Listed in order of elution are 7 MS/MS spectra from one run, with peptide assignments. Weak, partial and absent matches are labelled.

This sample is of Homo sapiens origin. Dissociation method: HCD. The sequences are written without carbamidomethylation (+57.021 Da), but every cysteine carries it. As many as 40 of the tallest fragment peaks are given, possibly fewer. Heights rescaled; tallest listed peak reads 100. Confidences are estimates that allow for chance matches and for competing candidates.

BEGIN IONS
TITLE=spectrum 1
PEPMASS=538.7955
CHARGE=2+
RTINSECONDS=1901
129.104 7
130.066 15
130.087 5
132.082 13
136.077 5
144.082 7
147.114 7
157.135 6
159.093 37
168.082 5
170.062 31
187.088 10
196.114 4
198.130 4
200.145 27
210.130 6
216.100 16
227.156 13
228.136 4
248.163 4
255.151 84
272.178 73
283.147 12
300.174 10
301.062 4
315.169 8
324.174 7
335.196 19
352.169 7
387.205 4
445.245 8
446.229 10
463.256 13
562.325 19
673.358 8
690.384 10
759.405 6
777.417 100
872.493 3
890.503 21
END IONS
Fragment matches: y1 at 147.11, y2 at 248.16, y3 at 335.20, y4 at 463.26, y5 at 562.33, y6 at 690.38, y7 at 777.42, y8 at 890.50, b2 at 300.17, b3 at 387.21, y1-H2O at 129.10, y1-NH3 at 130.09, y4-H2O at 445.25, y4-NH3 at 446.23, y6-NH3 at 673.36, y7-H2O at 759.41, y8-H2O at 872.49, a2 at 272.18, int SQ at 216.10, int QV at 228.14, int SQV at 315.17, imm W at 159.09
Shortlist:
  WLSQVQSTK 99%

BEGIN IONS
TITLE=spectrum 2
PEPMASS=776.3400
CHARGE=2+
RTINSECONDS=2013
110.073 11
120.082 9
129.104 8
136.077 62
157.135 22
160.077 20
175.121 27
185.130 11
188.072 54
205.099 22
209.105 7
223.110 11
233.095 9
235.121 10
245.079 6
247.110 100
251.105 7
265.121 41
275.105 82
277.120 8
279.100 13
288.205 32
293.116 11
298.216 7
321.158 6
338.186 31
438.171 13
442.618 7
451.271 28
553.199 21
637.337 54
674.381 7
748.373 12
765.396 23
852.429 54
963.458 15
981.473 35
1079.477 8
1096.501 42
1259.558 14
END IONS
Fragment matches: y1 at 175.12, y2 at 338.19, y3 at 451.27, y5 at 637.34, y6 at 765.40, y7 at 852.43, y8 at 981.47, y9 at 1096.50, y10 at 1259.56, b2 at 293.12, y2-NH3 at 321.16, y6-NH3 at 748.37, y8-H2O at 963.46, y9-NH3 at 1079.48, b2-H2O at 275.11, b3-H2O at 438.17, b4-H2O at 553.20, a2 at 265.12, int DE at 245.08, int YD-CO at 251.11, int YD at 279.10, imm Y at 136.08
Shortlist:
  (ac)-SYYDESQGEIYR 99%

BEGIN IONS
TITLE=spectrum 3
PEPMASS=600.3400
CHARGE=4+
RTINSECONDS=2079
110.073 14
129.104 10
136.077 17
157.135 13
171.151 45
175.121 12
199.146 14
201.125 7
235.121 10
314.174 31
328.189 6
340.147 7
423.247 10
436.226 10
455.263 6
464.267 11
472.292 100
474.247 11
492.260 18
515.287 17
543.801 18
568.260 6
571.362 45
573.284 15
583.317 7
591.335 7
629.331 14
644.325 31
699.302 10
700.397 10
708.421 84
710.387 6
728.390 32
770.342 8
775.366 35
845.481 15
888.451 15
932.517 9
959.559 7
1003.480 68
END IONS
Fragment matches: y1 at 175.12, y4 at 472.29, y5 at 571.36, y6 at 708.42, y7 at 845.48, y7(2+) at 423.25, y8 at 932.52, y9(2+) at 515.29, y4-NH3 at 455.26, y11-H2O(2+) at 591.34, int SI at 201.13, imm H at 110.07
Shortlist:
  DPSITRRIFILGPSHHVPLSR 90%

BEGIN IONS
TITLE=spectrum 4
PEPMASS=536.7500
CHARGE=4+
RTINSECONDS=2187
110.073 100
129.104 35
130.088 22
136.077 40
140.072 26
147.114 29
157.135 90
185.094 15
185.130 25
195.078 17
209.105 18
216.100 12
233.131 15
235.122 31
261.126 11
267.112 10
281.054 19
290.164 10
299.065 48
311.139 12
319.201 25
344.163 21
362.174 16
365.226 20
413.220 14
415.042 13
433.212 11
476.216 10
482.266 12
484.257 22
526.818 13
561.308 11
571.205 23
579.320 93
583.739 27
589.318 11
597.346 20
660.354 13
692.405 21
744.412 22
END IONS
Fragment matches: y1 at 147.11, y3 at 319.20, y4 at 482.27, y5 at 579.32, y5(2+) at 290.16, y6 at 692.41, y1-H2O at 129.10, y1-NH3 at 130.09, y5-H2O at 561.31, b5-H2O at 571.21, b10-H2O(2+) at 583.74, int PY-CO at 233.13, int PY at 261.13, int EH at 267.11, int PYT-H2O at 344.16, int PYT at 362.17, int PYTA at 433.21, imm H at 110.07, imm Y at 136.08
Shortlist:
  QTDEDEHSIEMHLPYTAK 90%

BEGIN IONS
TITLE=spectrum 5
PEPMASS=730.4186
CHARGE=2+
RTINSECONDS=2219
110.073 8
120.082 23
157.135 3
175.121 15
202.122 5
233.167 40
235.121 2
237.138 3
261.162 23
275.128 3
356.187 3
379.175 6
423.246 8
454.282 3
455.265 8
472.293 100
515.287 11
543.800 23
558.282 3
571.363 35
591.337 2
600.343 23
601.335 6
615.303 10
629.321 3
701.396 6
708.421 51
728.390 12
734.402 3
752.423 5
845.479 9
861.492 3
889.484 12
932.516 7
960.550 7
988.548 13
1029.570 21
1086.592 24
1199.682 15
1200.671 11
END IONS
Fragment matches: y1 at 175.12, y4 at 472.29, y5 at 571.36, y6 at 708.42, y7 at 845.48, y7(2+) at 423.25, y8 at 932.52, y9 at 1029.57, y9(2+) at 515.29, y10 at 1086.59, y10(2+) at 543.80, y11 at 1199.68, y11(2+) at 600.34, b2 at 261.16, b7 at 752.42, b8 at 889.48, b9 at 988.55, y4-H2O at 454.28, y4-NH3 at 455.27, y11-H2O(2+) at 591.34, b7-H2O at 734.40, a2 at 233.17, a9 at 960.55, int HV at 237.14, int HH at 275.13, int GPSH at 379.18, int PSHHV at 558.28, imm H at 110.07, imm F at 120.08
Shortlist:
  FILGPSHHVPLSR 99%

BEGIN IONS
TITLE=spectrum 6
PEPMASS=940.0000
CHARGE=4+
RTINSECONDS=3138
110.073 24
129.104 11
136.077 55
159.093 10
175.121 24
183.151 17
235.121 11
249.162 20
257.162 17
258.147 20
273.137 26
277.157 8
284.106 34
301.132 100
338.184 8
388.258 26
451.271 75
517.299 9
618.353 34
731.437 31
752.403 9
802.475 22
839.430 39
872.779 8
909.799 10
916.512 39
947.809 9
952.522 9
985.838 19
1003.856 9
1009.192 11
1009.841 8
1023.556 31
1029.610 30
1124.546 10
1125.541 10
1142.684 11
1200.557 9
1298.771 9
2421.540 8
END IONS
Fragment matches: y3 at 388.26, y4 at 517.30, y5 at 618.35, y6 at 731.44, y7 at 802.48, y8 at 916.51, y9 at 1029.61, y10 at 1142.68, y12 at 1298.77, b21(3+) at 839.43, b25(3+) at 985.84, y1-H2O at 129.10, y2-H2O at 257.16, y2-NH3 at 258.15, int HP at 235.12, int YL-CO at 249.16, int YH-CO at 273.14, int YL at 277.16, int YH at 301.13, imm H at 110.07, imm Y at 136.08
Shortlist:
  (carb)-VSFSNYLKKYHNTICGRHPIGVLLNAITELQK 90%

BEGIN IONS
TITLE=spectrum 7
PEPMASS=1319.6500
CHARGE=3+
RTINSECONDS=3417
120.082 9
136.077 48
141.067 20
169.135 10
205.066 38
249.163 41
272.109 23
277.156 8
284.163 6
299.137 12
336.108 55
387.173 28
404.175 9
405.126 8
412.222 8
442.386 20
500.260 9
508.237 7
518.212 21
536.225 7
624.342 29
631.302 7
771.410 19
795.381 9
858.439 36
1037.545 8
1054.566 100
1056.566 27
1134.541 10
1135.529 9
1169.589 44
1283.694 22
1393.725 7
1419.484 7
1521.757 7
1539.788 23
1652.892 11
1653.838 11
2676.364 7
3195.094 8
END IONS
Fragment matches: y5 at 624.34, y6 at 771.41, y7 at 858.44, y9 at 1054.57, y10 at 1169.59, y13 at 1539.79, y14 at 1652.89, y9-NH3 at 1037.55, y12-NH3 at 1393.73, y13-H2O at 1521.76, int IY-CO at 249.16, int IY at 277.16, int PVS at 284.16, imm F at 120.08, imm Y at 136.08
Shortlist:
  ESQGEIYRSIEHLDKMGMSIIEQLDPVSFSNYLK 60%
  something else 40%